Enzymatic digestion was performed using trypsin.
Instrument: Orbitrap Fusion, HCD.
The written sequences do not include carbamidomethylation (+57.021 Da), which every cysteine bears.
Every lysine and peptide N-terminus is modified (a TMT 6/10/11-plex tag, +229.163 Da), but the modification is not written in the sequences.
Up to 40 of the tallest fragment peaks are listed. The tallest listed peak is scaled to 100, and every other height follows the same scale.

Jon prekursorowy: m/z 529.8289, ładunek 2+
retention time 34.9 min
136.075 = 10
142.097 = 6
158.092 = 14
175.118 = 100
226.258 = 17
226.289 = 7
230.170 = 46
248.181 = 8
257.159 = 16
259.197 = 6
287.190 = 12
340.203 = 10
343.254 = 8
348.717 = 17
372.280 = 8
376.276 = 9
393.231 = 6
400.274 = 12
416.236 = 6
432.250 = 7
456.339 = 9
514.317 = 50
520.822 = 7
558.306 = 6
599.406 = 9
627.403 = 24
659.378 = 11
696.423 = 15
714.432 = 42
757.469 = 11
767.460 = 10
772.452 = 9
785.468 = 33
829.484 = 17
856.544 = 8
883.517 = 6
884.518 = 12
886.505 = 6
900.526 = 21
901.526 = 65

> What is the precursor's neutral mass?
Subtract 1.00728 from the m/z and multiply the result by 2: 1057.643 Da.

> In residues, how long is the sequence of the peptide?
8 amino acid residues.

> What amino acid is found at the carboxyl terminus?
Residue: arginine (R).

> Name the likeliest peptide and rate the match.
GLNISAVR
How sure: 0.99

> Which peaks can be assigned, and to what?
158.09 (y1-NH3) | 175.12 (y1) | 230.17 (tag ion) | 257.16 (y2-NH3) | 259.20 (a1) | 287.19 (b1) | 372.28 (a2) | 400.27 (b2) | 432.25 (y4) | 514.32 (b3) | 520.82 (precursor-H2O^2) | 599.41 (a4) | 627.40 (b4) | 659.38 (y6) | 696.42 (b5-H2O) | 714.43 (b5) | 757.47 (a6) | 767.46 (b6-H2O) | 785.47 (b6)

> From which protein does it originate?
Eukaryotic translation initiation factor 4B (EIF4B, P23588), residues 118 to 125.